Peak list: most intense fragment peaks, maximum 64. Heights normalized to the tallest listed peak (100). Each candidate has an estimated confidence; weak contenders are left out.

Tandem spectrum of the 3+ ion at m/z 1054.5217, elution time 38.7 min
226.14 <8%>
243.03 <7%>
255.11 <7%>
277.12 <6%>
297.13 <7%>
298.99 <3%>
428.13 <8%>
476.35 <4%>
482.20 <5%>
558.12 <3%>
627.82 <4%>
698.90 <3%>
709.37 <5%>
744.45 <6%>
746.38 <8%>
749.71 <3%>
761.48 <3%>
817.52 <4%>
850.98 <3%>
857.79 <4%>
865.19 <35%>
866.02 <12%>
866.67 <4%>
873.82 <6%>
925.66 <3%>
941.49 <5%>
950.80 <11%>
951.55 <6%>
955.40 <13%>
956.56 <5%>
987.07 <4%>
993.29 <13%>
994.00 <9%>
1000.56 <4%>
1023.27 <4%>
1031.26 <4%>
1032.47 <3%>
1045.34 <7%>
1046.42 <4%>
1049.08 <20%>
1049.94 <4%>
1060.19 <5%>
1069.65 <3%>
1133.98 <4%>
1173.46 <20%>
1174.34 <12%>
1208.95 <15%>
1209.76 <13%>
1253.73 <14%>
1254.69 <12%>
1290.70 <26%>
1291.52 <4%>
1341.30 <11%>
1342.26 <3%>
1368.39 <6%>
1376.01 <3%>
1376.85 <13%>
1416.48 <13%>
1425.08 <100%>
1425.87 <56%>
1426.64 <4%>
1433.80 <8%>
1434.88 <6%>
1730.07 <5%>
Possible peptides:
1) ANKPATYAPEFQDPSKYPSPLDTSQPVGR (very likely, 90%)
PTMs: none | Chemical formula: C141H213N37O46 | Theoretical neutral mass: 3160.5465 Da | Precursor mass error: -1.0 ppm | Intensity explained: 45% | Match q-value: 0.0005 | Species: Ruminiclostridium cellulolyticum | Termini: one end was not made by the enzyme | Stretches of unproven order: A1-N2, P4-A5, T6-Y7, P9-E10, F11-D13, P14-Y17, P18-S19, P20-D22, T23-Q25, P26-R29
What each peak is: b3-NH3 at 297.13, y4 at 428.13, b5 at 482.20, y7 at 744.45, b7 at 746.38, b8 at 817.52, y16 2+ at 865.19, b17 2+ or y9-NH3 at 955.40, y27 3+ at 993.29, y19 2+ at 1060.19, y10 at 1069.65, y21 2+ or b11-NH3 at 1173.46, y22 2+ at 1208.95, y12 at 1253.73, y12 M+1 at 1254.69, y26 2+ at 1425.08, b13 at 1433.80, b13 M+1 at 1434.88

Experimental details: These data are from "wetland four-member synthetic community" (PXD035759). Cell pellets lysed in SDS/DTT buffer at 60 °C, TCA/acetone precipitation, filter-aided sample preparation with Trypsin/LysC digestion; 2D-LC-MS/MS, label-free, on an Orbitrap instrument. Sample details: organism: Ruminiclostridium cellulolyticum + Desulfovibrio vulgaris + Methanospirillum hungatei + Methanosaeta concilii; strain: H10 + Hildenborough + JF-1 + GP6; material: cells (quad-culture cell pellet); medium: modified VM medium with 10 g/L cellulose. Proteolytic enzyme: trypsin. The peptide ions were fragmented by HCD; the mass spectrometer was LTQ Orbitrap Elite. Low-resolution MS/MS; allow 0.5 m/z on fragment masses.